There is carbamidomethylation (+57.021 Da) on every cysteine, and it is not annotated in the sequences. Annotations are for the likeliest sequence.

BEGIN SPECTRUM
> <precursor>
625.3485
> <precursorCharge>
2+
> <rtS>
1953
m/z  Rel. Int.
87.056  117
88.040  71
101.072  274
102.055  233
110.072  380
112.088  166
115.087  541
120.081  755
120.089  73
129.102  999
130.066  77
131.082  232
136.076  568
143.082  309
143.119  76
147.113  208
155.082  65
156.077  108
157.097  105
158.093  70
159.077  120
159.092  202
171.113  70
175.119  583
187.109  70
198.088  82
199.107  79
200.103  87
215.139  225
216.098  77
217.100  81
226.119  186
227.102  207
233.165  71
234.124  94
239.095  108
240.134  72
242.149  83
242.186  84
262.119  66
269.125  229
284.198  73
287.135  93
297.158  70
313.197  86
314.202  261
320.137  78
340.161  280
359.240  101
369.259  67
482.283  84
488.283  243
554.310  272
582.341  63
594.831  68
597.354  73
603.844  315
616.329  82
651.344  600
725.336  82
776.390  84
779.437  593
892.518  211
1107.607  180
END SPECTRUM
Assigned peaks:
y1 +R: 175.12
y3 +AL: 359.24
y4 +E: 488.28
y5 +Y: 651.34
y6 +K: 779.44
y7 +L: 892.52
y8²⁺ +A: 482.28
y10 +GS: 1107.61
y10²⁺: 554.31
b1 +[Carbamyl]-V: 143.08
b2 +G: 200.10
b3 +S: 287.14
y1-NH3: 158.09
b3-H2O: 269.13
b4-H2O: 340.16
a1: 115.09
SA-CO internal: 131.08
SA internal: 159.08
GSA-H2O internal: 198.09
GSA internal: 216.10
LK internal: 242.19
E immonium: 102.06
R-NH3 immonium: 112.09
Y immonium: 136.08
Proposed peptides:
#1 [Carbamyl]-VGSALKYEALR (firm)
Modifications: carbamylation on the N-terminus
Monoisotopic mass: 1248.6826 Da
Backbone bonds with an ion: 9 of 10
Source protein: EH domain-binding protein 1-like protein 1 (EHBP1L1, Q8N3D4)
Location: 893-903
Species: Homo sapiens
Neutral mass: 1248.682 Da
Stretches of unproven order: A9-L10

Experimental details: This sample is of Homo sapiens origin. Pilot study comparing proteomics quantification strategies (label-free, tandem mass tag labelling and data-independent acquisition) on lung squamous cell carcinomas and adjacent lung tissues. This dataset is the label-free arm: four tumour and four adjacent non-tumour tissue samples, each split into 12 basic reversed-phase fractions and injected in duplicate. Conditions of this sample: material: lung tissue; clinical group: lung squamous cell carcinoma tumor; method: label-free LC-MS/MS, Q Exactive, basic reversed-phase fractionation; fraction: bRPLC fraction 09. Proteolytic enzyme: trypsin. Fragment ions were generated by HCD.